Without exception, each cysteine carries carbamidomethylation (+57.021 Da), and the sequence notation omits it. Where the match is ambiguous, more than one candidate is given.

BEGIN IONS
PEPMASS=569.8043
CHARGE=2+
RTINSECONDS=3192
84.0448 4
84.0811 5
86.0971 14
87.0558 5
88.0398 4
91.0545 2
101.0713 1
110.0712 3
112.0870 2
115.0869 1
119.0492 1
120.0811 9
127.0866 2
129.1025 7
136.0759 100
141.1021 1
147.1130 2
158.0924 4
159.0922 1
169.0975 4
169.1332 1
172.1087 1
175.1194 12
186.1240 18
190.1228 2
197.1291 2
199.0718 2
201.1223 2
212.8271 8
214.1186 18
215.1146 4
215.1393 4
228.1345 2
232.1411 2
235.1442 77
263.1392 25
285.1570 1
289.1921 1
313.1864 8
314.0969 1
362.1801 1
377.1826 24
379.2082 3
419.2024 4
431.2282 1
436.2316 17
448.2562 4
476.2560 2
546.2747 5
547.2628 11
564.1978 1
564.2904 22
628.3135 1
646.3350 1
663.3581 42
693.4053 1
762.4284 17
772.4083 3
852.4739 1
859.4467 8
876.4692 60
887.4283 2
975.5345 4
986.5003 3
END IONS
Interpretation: YVNVVQGFGR
Confidence: very high, 99%
Next best: none
Modifications: none
Formula: C52H79N15O14
Error: +0.8 ppm
Share of listed intensity explained: 85%
Backbone bonds with an ion: 9 of 9
Stretches of unproven order: none
Labelled peaks:
  84.0448 Q-17 immonium
  87.0558 N immonium
  101.0713 Q immonium
  112.0870 R-17 immonium
  120.0811 F immonium
  136.0759 Y immonium
  158.0924 y1-17
  175.1194 y1
  186.1240 internal-VN-28
  214.1186 internal-VN
  215.1146 y2-17
  228.1345 internal-VQ
  232.1411 y2
  235.1442 a2
  263.1392 b2
  285.1570 internal-VQG
  313.1864 internal-VNV
  362.1801 y3-17
  377.1826 b3
  379.2082 y3
  419.2024 y4-17
  436.2316 y4
  448.2562 a4
  476.2560 b4
  547.2628 y5-17
  564.2904 y5
  646.3350 y6-17
  663.3581 y6
  762.4284 y7
  859.4467 y8-17
  876.4692 y8
  975.5345 y9

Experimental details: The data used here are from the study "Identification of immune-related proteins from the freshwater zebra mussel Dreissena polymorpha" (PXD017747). Derived from Dreissena polymorpha. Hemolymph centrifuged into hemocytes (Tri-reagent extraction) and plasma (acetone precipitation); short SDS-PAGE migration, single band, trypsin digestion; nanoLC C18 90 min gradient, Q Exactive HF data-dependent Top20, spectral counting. Protease for the digest: trypsin. Source instrument: Q Exactive HF.